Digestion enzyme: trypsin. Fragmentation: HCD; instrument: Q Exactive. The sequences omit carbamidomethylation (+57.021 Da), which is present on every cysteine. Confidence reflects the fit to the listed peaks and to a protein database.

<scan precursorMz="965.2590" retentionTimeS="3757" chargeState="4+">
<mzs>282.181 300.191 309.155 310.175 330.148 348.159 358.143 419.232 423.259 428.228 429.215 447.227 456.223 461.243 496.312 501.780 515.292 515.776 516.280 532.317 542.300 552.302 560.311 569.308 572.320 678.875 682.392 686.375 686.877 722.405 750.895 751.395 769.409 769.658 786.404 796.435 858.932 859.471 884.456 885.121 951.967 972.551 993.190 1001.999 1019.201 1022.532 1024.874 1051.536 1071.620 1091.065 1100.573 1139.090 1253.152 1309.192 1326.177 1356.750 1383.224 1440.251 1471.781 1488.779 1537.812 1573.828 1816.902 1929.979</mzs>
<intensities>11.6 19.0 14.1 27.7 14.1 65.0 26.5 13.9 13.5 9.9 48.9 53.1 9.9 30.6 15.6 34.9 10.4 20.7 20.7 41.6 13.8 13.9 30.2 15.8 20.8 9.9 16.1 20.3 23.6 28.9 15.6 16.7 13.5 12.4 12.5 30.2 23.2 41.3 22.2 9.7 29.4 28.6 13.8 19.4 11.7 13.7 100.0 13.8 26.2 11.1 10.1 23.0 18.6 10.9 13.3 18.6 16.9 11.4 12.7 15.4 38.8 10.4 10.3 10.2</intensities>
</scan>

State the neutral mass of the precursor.
Subtract 1.00728 from the m/z and multiply the result by 4: 3857.007 Da.

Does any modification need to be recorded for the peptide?
Yes, specifically oxidation on M4.

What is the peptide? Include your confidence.
VLSM(ox)LPEPPNFILNPHLLDETDADVVLHGLELYK
Chance of being right: 99%
Could also be: none

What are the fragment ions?
282.181  b3-H2O
300.191  b3
309.155  internal PPN
310.175  y2
330.148  internal LSM(ox)-H2O
348.159  internal LSM(ox)
419.232  a4
423.259  y3
429.215  b4-H2O
447.227  b4
456.223  internal PPNF
461.243  internal LSM(ox)L
496.312  b5-CH4SO
532.317  a5
542.300  b5-H2O
552.302  y4
560.311  b5
569.308  internal PPNFI
678.875  y12++
682.392  internal PPNFIL
722.405  y6
786.404  b7
859.471  y7
972.551  y8
1024.874  y27+++
1071.620  y9
1139.090  y20++
1309.192  y23++
1356.750  y12
1471.781  y13
1816.902  y16
1929.979  y17

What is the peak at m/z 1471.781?
The peak at m/z 1471.781 comes from y13, that is, the last 13 residues (DADVVLHGLELYK), charge 1+.

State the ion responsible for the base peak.
m/z 1024.874 is y27+++: the last 27 residues (PPNFILNPHLLDETDADVVLHGLELYK), charge 3+.